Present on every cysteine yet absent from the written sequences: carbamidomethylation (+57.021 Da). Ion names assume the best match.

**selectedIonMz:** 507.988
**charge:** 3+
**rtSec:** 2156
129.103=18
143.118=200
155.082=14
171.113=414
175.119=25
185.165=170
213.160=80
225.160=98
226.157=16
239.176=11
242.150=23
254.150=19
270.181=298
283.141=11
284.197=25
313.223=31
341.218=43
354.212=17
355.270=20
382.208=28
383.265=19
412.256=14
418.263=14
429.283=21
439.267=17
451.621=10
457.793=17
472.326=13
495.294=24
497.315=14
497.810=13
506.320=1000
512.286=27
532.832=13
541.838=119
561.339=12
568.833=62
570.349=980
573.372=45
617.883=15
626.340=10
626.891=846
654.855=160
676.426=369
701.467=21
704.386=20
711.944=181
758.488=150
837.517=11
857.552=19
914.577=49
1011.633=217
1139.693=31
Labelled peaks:
143.118 a2
155.082 int(PG)
171.113 b2
175.119 y1
185.165 int(VL-CO)
213.160 int(VL)
242.150 int(LGA)
254.150 int(PGV)
270.181 b3
283.141 int(GAPG)
284.197 int(AVL)
341.218 int(AVLG)
355.270 a4
383.265 b4
418.263 y13+++
429.283 y8++
439.267 int(PGVGK)
457.793 y9++
472.326 y4
497.315 y10-H2O++
497.810 y10-NH3++
506.320 y10++
532.832 y11-H2O++
541.838 y11++
561.339 b13++
570.349 y12++
573.372 y5
617.883 b14++
626.891 y13++
676.426 y14++
701.467 y6
711.944 y15++
758.488 y7
857.552 y8
914.577 y9
1011.633 y10
1139.693 y12
Candidate: VAVLGAPGVGKTAIIR 0.99
Mods: none
Order taken from the database: none

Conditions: Sample conditions: run type: standard. Ions fragmented via HCD. Material: synthetic peptides.